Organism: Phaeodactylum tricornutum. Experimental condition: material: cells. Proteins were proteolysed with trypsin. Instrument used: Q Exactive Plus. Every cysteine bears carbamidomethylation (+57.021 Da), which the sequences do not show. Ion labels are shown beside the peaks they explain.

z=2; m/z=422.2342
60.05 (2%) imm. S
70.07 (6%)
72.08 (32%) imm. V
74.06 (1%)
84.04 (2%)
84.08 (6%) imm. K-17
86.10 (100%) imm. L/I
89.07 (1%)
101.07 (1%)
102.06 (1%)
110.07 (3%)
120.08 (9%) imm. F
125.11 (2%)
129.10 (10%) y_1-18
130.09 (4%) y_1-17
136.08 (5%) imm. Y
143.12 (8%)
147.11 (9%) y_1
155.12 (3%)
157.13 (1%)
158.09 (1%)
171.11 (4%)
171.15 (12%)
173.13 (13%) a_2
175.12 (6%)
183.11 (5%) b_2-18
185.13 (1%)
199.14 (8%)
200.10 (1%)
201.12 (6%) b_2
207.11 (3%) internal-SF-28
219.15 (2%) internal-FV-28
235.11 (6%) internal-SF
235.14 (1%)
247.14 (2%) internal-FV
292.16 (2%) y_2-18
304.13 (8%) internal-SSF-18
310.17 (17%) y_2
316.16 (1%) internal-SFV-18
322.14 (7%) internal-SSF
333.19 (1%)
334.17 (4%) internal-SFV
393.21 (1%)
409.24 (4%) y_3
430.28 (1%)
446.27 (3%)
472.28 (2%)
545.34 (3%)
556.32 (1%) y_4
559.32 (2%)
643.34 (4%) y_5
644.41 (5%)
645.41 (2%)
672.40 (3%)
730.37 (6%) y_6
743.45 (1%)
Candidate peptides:
1. LSSFVYK	confident, 99%
PTMs: none
Error: +0.0 ppm
Bond coverage: 6 of 6
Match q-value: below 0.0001
From protein: PCI domain-containing protein (PHATRDRAFT_522, B7G7V4)
Taxon: Phaeodactylum tricornutum
Observed mass: 842.454 Da